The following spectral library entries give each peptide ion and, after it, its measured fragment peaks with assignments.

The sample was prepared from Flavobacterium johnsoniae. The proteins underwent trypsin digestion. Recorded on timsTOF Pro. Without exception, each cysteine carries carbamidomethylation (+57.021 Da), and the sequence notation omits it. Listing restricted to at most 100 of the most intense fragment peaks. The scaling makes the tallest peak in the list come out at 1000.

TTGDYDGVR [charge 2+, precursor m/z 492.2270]
198.08; 13
242.09; 22
274.10; 32 = internal TGD
279.09; 27
296.16; 19
305.16; 14 = y5(2+)
308.64; 10
317.08; 11
331.21; 123 = y3
336.12; 14 = internal GDY
357.14; 12 = b4-H2O
374.12; 11
387.72; 12
400.15; 11
404.19; 15
412.47; 11
423.19; 16
429.21; 26 = y4-NH3
433.20; 13
441.70; 24 = y8(2+)
443.69; 16
446.24; 101 = y4
448.23; 11
452.20; 16
461.71; 13
462.21; 31
474.73; 14
483.23; 11
486.02; 12
509.91; 10
511.23; 18
560.26; 10
562.22; 15
576.29; 11
609.30; 224 = y5
633.33; 16
707.31; 19 = y6-NH3
724.33; 141 = y6
749.36; 11
763.33; 26 = y7-H2O
764.31; 29
781.35; 1000 = y7
838.36; 20
848.33; 13
864.39; 30 = y8-H2O
882.40; 142 = y8
888.37; 29
892.42; 15
906.37; 12
921.41; 155
922.38; 11
947.44; 44
967.46; 25
How sure: very strong, 99%

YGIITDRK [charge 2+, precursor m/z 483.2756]
251.10; 25
283.80; 29
285.21; 27
303.21; 108 = y2
304.13; 27
316.70; 48 = y5(2+)
334.18; 44 = b3
343.18; 15
364.23; 40 = y6-H2O(2+)
373.09; 17
373.16; 25
373.23; 97 = y6(2+)
373.85; 19
383.21; 18
385.22; 28
391.20; 74
402.75; 11
407.23; 16
418.24; 128 = y3
420.25; 21
426.52; 11
428.83; 25
441.23; 29
446.29; 26
453.26; 30
460.25; 29
475.26; 37
502.27; 58 = y4-NH3
504.27; 38
505.28; 21
519.29; 703 = y4
566.25; 21
581.32; 26
585.26; 22
599.34; 18
614.36; 29 = y5-H2O
617.36; 23
619.31; 17
632.22; 29
632.30; 20
632.38; 1000 = y5
642.37; 17
644.38; 29
660.35; 19
663.39; 46
674.37; 70
674.46; 23
676.27; 11
688.30; 27
708.37; 60
728.43; 84 = y6-NH3
745.46; 354 = y6
755.48; 26
771.44; 38
778.48; 28
785.45; 69 = y7-NH3
802.48; 652 = y7
805.37; 18
819.45; 33 = b7
838.45; 11
856.41; 21
859.44; 32
893.52; 40
931.49; 31
965.53; 375
1229.68; 58
How sure: very strong, 99%

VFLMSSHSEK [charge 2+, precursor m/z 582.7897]
219.15; 118 = a2
227.14; 24
246.18; 24
261.16; 25 = internal FL
312.13; 24 = internal SSH
315.20; 34
340.14; 30
350.85; 17
360.23; 57 = b3
363.18; 39
365.18; 34
365.92; 31
390.13; 41
400.17; 36
407.16; 25
429.25; 23
431.27; 22
443.17; 56
451.24; 20
462.22; 19
479.24; 21
482.24; 30 = y4-H2O
489.27; 23
492.87; 20
493.28; 64
500.25; 204 = y4
502.20; 27
512.24; 15
528.20; 76
529.25; 13
530.21; 48
534.26; 36
539.35; 26
544.66; 24
546.22; 20
556.26; 54
560.29; 23 = b5-H2O
566.27; 21
575.25; 20
584.52; 16
587.28; 19 = y5
607.33; 18
615.31; 31
625.31; 38
638.29; 24
641.23; 11
643.29; 12
656.30; 98 = y6-H2O
659.24; 128
674.31; 630 = y6
677.23; 31
680.26; 15
684.39; 18
685.31; 35
693.43; 26
717.32; 33
745.34; 22
747.41; 47
754.31; 51
762.42; 31
770.33; 29
772.33; 84
780.42; 31
782.43; 33
784.40; 25
790.32; 12
791.34; 41
802.90; 14
805.35; 1000 = y7
807.48; 17
810.14; 14
822.48; 17
832.46; 35
834.49; 31
889.39; 42
893.52; 43
900.41; 125 = y8-H2O
902.47; 16
918.43; 701 = y8
921.66; 12
922.45; 20
925.54; 33
979.52; 45
1006.59; 89
1047.50; 36 = y9-H2O
1065.51; 469 = y9
1067.48; 74
1164.57; 189 = prec
1166.80; 23
1175.56; 38
1612.69; 42
How sure: very strong, 99%

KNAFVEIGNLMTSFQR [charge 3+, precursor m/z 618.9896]
276.14; 21 = internal FQ
288.65; 25
295.15; 23
297.15; 22 = b3-NH3
299.10; 25
314.18; 36 = b3
345.19; 23 = b6(2+)
353.22; 23
365.53; 19
376.68; 30 = y6-NH3(2+)
385.18; 23 = y6(2+)
385.69; 27
408.74; 23
415.20; 24
433.22; 37 = y3-NH3
439.23; 21
441.26; 21
447.23; 23
458.73; 30
461.25; 46 = b4
480.53; 51
481.27; 28
486.26; 20
494.26; 36
509.27; 53
518.76; 24
529.80; 26
530.49; 25
531.30; 24
537.28; 232 = y4
542.66; 25
553.28; 28
560.31; 130 = b5
561.30; 58
562.81; 42
566.28; 34
567.54; 33
575.74; 27
598.33; 31
601.64; 32
602.30; 19
604.30; 30
612.98; 31 = prec-H2O(3+)
613.32; 209 = prec-NH3(3+)
614.65; 35
638.33; 985 = y5
643.32; 29
659.84; 81 = b12(2+)
660.33; 24
671.34; 28 = b6-H2O
689.36; 429 = b6
697.86; 27 = y12(2+)
699.34; 20
703.15; 20
727.37; 53
747.36; 23
751.36; 110 = y6-H2O
757.04; 28
758.42; 20
762.04; 38
769.37; 1000 = y6
771.37; 89
773.37; 46
785.41; 21 = b7-NH3
802.45; 45 = b7
803.45; 78
841.46; 57 = b8-H2O
853.96; 21
859.47; 250 = b8
866.91; 47
876.49; 50
877.44; 20
882.44; 29 = y7
883.45; 69
892.43; 27
901.48; 30
925.47; 24
946.50; 30
956.48; 38 = b9-NH3
958.50; 20
973.51; 121 = b9
974.51; 404
987.53; 19
996.55; 27
1011.54; 23
1018.49; 40
1035.49; 41 = y9-H2O
1040.59; 47
1053.52; 58 = y9
1063.65; 45
1069.56; 32 = b10-NH3
1079.58; 24
1086.60; 273 = b10
1169.59; 65
1218.64; 44
1241.64; 62
1275.81; 28
1291.49; 42
1388.77; 48
1819.89; 142
How sure: very strong, 99%